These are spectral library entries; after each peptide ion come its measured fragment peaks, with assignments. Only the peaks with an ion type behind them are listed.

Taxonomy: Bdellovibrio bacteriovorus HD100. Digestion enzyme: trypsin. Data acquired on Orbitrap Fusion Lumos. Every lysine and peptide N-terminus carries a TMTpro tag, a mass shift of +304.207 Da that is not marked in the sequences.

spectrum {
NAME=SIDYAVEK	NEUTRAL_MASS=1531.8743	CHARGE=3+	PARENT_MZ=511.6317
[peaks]
	136.075 | 33 immonium Y
	143.117 | 3 int. AV-28
	171.113 | 2 int. AV
	201.123 | 4 int. ID-28
	226.163 | 2 y1(2+)
	229.118 | 3 int. ID
	281.679 | 5 y2-18(2+)
	305.214 | 5 cleaved tag
	392.245 | 11 b1
	451.319 | 46 y1
	477.334 | 2 a2
	505.329 | 8 b2
	562.351 | 11 y2-18
	580.361 | 61 y2
	620.356 | 100 b3
	679.429 | 17 y3
	750.463 | 3 y4
	755.424 | 9 a4
	783.418 | 50 b4
	826.460 | 6 a5
	836.444 | 1 b5-18
	854.455 | 40 b5
}
Probability correct: 0.99

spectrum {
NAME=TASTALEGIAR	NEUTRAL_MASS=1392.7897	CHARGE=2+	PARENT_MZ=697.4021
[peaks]
	229.129 | 16 y2-17
	305.214 | 26 cleaved tag
	406.261 | 41 b1
	416.260 | 100 y4
	665.379 | 17 b4
	688.395 | 31 parent-18(2+)
	736.414 | 51 b5
	849.500 | 26 b6
	917.501 | 23 y9
	978.541 | 30 b7
	988.539 | 42 y10
	1035.561 | 43 b8
	1148.642 | 16 b9
}
Probability correct: 0.99

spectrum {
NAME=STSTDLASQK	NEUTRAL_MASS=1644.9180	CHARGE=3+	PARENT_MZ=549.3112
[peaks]
	217.081 | 6 int. TD
	281.680 | 5 y2-17(2+)
	305.214 | 13 cleaved tag
	392.247 | 5 b1
	451.319 | 73 y1
	493.294 | 10 b2
	562.353 | 10 y2-17
	579.380 | 14 y2
	580.324 | 13 b3
	666.409 | 29 y3
	737.442 | 8 y4
	778.389 | 3 b5-18
	796.399 | 100 b5
	909.487 | 10 b6
}
Probability correct: 0.99

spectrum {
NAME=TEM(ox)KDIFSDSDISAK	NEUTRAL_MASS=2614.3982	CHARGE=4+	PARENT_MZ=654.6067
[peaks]
	305.213 | 13 cleaved tag
	451.319 | 100 y1
	522.356 | 45 y2
	609.388 | 86 y3
	615.337 | 96 b5(2+)
	671.879 | 80 b6(2+)
	736.414 | 16 b7-18(2+)
	745.414 | 29 b7(2+)
	779.922 | 10 b8-18(2+)
	947.470 | 56 b11(2+)
}
Probability correct: 0.99